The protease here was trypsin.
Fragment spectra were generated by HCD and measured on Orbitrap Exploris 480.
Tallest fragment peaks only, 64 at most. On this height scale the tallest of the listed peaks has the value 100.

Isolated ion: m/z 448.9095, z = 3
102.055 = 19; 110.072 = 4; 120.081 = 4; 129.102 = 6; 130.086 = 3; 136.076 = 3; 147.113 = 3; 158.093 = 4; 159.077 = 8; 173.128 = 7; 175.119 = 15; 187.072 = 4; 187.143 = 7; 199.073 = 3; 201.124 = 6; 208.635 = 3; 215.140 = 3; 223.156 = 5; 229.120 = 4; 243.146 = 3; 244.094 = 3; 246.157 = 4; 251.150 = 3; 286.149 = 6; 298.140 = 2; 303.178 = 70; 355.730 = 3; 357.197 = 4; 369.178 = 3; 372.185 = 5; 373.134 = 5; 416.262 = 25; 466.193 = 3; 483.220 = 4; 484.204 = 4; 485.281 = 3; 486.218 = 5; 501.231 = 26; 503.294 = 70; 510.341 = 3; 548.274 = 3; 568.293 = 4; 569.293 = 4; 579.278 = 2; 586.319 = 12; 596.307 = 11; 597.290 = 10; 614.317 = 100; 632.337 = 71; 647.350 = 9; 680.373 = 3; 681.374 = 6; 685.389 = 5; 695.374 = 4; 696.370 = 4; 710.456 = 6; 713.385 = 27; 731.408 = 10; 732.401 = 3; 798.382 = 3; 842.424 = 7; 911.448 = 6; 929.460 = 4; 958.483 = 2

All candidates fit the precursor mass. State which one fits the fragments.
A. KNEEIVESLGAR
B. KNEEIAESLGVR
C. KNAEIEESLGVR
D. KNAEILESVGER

Option: A; peptide: KNEEIVESLGAR. Matched b and y ion counts: 16 for A, 6 for B, 2 for C and 2 for D.

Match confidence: very high, 99%
Labelled peaks: immonium E (102.06), y1-NH3 (158.09), SL-CO internal (173.13), y1 (175.12), SL internal (201.12), y4^2 (208.64), VE internal (229.12), b2 (243.15), NE internal (244.09), y2 (246.16), y3-NH3 (286.15), y3 (303.18), b6^2 (357.20), b3 (372.19), NEE internal (373.13), y4 (416.26), b4-H2O (483.22), b4-NH3 (484.20), y5-H2O (485.28), NEEI internal (486.22), b4 (501.23), y5 (503.29), a5 (586.32), b5-H2O (596.31), b5-NH3 (597.29), b5 (614.32), y6 (632.34), a6 (685.39), b6-H2O (695.37), b6 (713.39), y7 (731.41), b7 (842.42), b8-H2O (911.45), b8 (929.46)